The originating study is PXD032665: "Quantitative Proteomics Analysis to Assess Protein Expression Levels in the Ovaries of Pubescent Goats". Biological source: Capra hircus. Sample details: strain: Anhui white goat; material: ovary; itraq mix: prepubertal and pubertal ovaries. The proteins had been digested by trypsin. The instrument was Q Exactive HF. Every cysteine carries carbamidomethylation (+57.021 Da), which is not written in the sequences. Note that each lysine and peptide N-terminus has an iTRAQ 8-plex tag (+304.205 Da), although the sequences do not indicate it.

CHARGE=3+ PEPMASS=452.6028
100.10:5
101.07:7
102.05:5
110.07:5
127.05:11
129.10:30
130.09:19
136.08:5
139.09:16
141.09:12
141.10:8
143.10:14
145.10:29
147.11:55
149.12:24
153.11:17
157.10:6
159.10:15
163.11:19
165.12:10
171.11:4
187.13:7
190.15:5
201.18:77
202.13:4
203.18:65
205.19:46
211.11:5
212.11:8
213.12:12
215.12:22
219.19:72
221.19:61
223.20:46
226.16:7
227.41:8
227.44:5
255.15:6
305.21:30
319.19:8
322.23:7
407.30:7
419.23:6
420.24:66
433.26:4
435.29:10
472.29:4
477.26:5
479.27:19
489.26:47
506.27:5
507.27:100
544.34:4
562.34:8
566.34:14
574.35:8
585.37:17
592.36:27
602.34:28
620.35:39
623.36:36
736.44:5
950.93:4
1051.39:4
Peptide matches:
#1 DSLLGDK, probability 0.95
PTMs: only the fixed ones
Elemental formula: C45[13C]14H102N14[15N]2O19
Calculated mass: 1354.7918 Da
Share of listed intensity explained: 32%
Cleavages seen: 6 of 6
Precursor neutral mass: 1354.787 Da
Annotated peaks: b2 at 507.27, b1 at 420.24, b2-H2O at 489.26, b3 at 620.35, y3 at 623.36, tag ion at 305.21, b3-H2O at 602.34, a3 at 592.36, a2 at 479.27, y2 at 566.34, y1^2 at 226.16, y4 at 736.44